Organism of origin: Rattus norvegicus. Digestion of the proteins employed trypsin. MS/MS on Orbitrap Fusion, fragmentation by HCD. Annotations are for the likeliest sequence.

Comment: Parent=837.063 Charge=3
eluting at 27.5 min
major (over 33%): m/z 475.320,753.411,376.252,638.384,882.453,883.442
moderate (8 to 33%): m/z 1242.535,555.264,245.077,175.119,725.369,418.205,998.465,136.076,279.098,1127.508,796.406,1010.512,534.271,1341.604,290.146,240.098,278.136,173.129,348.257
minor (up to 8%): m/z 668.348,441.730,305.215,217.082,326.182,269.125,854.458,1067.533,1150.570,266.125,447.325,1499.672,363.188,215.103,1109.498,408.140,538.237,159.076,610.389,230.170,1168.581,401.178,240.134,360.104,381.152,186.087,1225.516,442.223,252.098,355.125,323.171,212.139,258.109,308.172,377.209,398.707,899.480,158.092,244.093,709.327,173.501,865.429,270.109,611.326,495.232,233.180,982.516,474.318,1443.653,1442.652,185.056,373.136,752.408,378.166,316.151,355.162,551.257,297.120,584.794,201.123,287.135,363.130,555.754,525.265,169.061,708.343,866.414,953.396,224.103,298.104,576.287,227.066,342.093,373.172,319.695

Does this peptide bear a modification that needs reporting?
Yes; a TMTpro tag on the N-terminus.

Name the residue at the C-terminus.
R (arginine).

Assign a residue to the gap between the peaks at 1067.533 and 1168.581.
A difference of 101.048 is observed; it matches threonine (T), residue mass 101.048.

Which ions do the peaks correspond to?
175.119 (y1 +R) | 290.146 (y2 +D) | 418.205 (y3 +Q) | 555.264 (y4 +H) | 278.136 (y4²⁺) | 668.348 (y5 +L) | 725.369 (y6 +G) | 363.188 (y6²⁺) | 796.406 (y7 +A) | 398.707 (y7²⁺) | 883.442 (y8 +S) | 442.223 (y8²⁺) | 998.465 (y9 +D) | 1127.508 (y10 +E) | 1242.535 (y11 +D) | 1341.604 (y12 +V) | 1442.652 (y13 +T) | 1499.672 (y14 +G) | 376.252 (b1 +[+304.2071]-A) | 475.320 (b2 +V) | 638.384 (b3 +Y) | 753.411 (b4 +D) | 882.453 (b5 +E) | 1010.512 (b6 +Q) | 1067.533 (b7 +G) | 1168.581 (b8 +T) | 158.092 (y1-NH3) | 401.178 (y3-NH3) | 538.237 (y4-NH3) | 708.343 (y6-NH3) | 865.429 (y8-H2O) | 866.414 (y8-NH3) | 1109.498 (y10-H2O) | 1225.516 (y11-NH3) | 1150.570 (b8-H2O) | 348.257 (a1) | 447.325 (a2) | 610.389 (a3) | 854.458 (a5) | 982.516 (a6) | 159.076 (GT internal) | 173.129 (TV-CO internal) | 186.087 (QG internal) | 201.123 (TV internal) | 215.103 (VD internal) | 217.082 (DE-CO internal) | 227.066 (DE-H2O internal) | 240.098 (EQ-H2O internal) | 244.093 (QD internal) | 245.077 (DE internal) | 258.109 (EQ internal) | 266.125 (HQ internal) | 269.125 (QGT-H2O internal) | 279.098 (YD internal) | 287.135 (QGT internal) | 308.172 (GLH internal) | 316.151 (TVD internal) | 342.093 (DED-H2O internal) | 355.125 (DEQ-H2O internal) | 360.104 (DED internal) | 373.136 (DEQ internal) | 373.172 (GTVD internal) | 378.166 (VYD internal) | 381.152 (HQD internal) | 408.140 (YDE internal) | 136.076 (Imm-Y) | 305.215 (whole tag) | 1443.653 (y13 isotope)

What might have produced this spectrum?
[+304.2071]-AVYDEQGTVDEDSAGLHQDR
Match confidence: 99%
Competing matches: none

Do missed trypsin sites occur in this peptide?
No missed cleavages.

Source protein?
DnaJ heat shock protein family (Hsp40) member C9 (Dnajc9, A0ABK0KXH0), residues 76 to 95.

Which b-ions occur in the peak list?
b1, b2, b3, b4, b5, b6, b7 and b8.